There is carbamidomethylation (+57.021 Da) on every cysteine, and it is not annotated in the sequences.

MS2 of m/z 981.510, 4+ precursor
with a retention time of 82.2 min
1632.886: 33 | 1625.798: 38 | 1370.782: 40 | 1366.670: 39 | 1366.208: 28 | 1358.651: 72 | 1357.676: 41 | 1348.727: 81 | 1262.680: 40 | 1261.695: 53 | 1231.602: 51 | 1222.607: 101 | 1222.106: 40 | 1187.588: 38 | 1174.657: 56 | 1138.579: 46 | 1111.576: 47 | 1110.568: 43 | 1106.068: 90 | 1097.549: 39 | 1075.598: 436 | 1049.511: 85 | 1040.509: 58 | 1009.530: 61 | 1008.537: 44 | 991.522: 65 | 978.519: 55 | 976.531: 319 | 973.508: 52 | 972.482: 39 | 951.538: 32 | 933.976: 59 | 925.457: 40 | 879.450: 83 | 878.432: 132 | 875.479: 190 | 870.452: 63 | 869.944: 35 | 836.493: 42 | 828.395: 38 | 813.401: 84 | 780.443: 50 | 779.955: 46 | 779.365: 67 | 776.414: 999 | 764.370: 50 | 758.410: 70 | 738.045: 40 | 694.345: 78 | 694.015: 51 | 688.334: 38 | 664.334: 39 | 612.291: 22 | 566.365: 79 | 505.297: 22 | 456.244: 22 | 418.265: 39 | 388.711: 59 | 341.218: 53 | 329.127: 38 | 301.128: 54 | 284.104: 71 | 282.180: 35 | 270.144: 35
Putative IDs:
#1 WNSGALTSGVHTFPAVLQSSGLYSLSSVVTVPSSSLGTK selected as M+1, probability 90%
Elemental formula: C175H277N45O57
Share of listed intensity explained: 66%
Protein: Immunoglobulin heavy constant gamma 4 (IGHG4, P01861)
Protein's organism: Homo sapiens
Measured neutral mass: 3922.011 Da (M+1 peak)
Interpreted peaks:
1632.886: 33 "?" | 1625.798: 38 "b16" | 1370.782: 40 "?" | 1366.670: 39 "?" | 1366.208: 28 "?" | 1358.651: 72 "b13" | 1357.676: 41 "?" | 1348.727: 81 "y14" | 1262.680: 40 "?" | 1261.695: 53 "y13" | 1231.602: 51 "?" | 1222.607: 101 "b24-NH3 2+" | 1222.106: 40 "b24-H2O 2+" | 1187.588: 38 "b23 2+" | 1174.657: 56 "y12" | 1138.579: 46 "?" | 1111.576: 47 "?" | 1110.568: 43 "?" | 1106.068: 90 "b22 2+" | 1097.549: 39 "b22-NH3 2+" | 1075.598: 436 "y11" | 1049.511: 85 "b21 2+" | 1040.509: 58 "b21-H2O 2+" | 1009.530: 61 "?" | 1008.537: 44 "?" | 991.522: 65 "?" | 978.519: 55 "?" | 976.531: 319 "y10" | 973.508: 52 "?" | 972.482: 39 "?" | 951.538: 32 "?" | 933.976: 59 "b18 2+" | 925.457: 40 "b18-NH3 2+" | 879.450: 83 "?" | 878.432: 132 "?" | 875.479: 190 "y9" | 870.452: 63 "b17 2+ isotope" | 869.944: 35 "b17 2+" | 836.493: 42 "?" | 828.395: 38 "?" | 813.401: 84 "b16 2+" | 780.443: 50 "?" | 779.955: 46 "?" | 779.365: 67 "?" | 776.414: 999 "y8" | 764.370: 50 "?" | 758.410: 70 "y8-H2O" | 738.045: 40 "?" | 694.345: 78 "?" | 694.015: 51 "?" | 688.334: 38 "?" | 664.334: 39 "?" | 612.291: 22 "?" | 566.365: 79 "?" | 505.297: 22 "y5" | 456.244: 22 "?" | 418.265: 39 "y4" | 388.711: 59 "y8 2+" | 341.218: 53 "internal-VLQ" | 329.127: 38 "?" | 301.128: 54 "b2" | 284.104: 71 "b2-NH3" | 282.180: 35 "?" | 270.144: 35 "?"

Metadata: The specimen is from Homo sapiens. Sample conditions: material: serum antibodies; clinical group: pemphigus; extract: desmoglein affinity column unbound fraction; method: LC-MS/MS, Q Exactive Plus. Fragmentation | HCD.